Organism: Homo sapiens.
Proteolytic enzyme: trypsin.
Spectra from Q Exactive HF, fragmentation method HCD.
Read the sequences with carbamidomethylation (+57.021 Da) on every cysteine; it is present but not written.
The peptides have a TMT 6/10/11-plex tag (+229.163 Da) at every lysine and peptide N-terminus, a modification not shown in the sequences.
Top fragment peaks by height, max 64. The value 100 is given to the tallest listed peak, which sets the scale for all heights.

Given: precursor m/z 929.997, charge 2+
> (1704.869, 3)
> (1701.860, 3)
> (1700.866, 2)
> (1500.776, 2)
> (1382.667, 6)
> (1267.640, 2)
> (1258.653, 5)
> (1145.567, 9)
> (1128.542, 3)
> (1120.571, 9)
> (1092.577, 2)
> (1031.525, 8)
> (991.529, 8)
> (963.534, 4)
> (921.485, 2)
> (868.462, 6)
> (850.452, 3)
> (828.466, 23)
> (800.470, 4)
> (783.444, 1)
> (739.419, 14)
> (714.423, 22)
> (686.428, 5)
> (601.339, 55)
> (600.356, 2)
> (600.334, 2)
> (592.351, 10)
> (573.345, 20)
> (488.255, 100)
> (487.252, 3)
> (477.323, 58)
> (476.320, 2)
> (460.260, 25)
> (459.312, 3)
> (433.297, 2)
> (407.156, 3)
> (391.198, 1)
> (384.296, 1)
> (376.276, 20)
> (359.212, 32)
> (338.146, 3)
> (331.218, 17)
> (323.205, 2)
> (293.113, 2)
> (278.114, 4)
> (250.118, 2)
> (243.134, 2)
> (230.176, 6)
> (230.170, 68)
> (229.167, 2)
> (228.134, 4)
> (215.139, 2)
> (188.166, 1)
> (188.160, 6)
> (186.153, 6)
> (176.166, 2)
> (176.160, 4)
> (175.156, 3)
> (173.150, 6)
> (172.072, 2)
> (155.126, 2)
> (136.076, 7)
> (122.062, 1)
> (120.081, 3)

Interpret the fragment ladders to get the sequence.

The precursor ion (m/z 929.997, charge 2+) has a neutral mass of 1857.979 Da.

Take water plus a proton (19.018) as the start and read the y series from the C-terminus:
y1 376.276: +357.258 = K(+229.16)
y2 477.323: +101.047 = T
y3 592.351: +115.028 = D
y4 739.419: +147.068 = F
y5 868.462: +129.043 = E
y6 1031.525: +163.063 = Y
y7 1145.567: +114.042 = N
y8 1258.653: +113.086 = L/I
y10 1500.776: +242.123 = possibly E + L/I (order not shown)
Delta (MH+ - last y): 358.21 = E with the terminal +229.16

b series, read from the N-terminus, starting from a proton (1.007):
b1 359.212: +358.205 = E with the terminal +229.16
b2 488.255: +129.043 = E
b3 601.339: +113.084 = L/I
b4 714.423: +113.084 = L/I
b5 828.466: +114.043 = N
b6 991.529: +163.063 = Y
b7 1120.571: +129.042 = E
b8 1267.640: +147.069 = F
b9 1382.667: +115.027 = D
Gap from the last b ion to MH+ - H2O: 458.31 = possibly K(+229.16) + T (order not shown)

Record: peptide EEIINYEFDTK, matched; mass 1857.977 Da, calculated. These steps cannot tell L from I.

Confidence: 0.99
Peak labels:
ion	m/z
imm. F	120.081
imm. Y	136.076
EI-CO internal	215.139
IN internal	228.134
cleaved tag	230.170
EI internal	243.134
NY-CO internal	250.118
NY internal	278.114
YE internal	293.113
a1	331.218
b1	359.212
y1	376.276
INY internal	391.198
NYE internal	407.156
y2-H2O	459.312
a2	460.260
y2	477.323
b2	488.255
a3	573.345
y3	592.351
b3	601.339
a4	686.428
b4	714.423
y4	739.419
a5	800.470
b5	828.466
y5-H2O	850.452
y5	868.462
parent-NH3^2+	921.485
a6	963.534
b6	991.529
y6	1031.525
a7	1092.577
b7	1120.571
y7-NH3	1128.542
y7	1145.567
y8	1258.653
b8	1267.640
b9	1382.667
y10	1500.776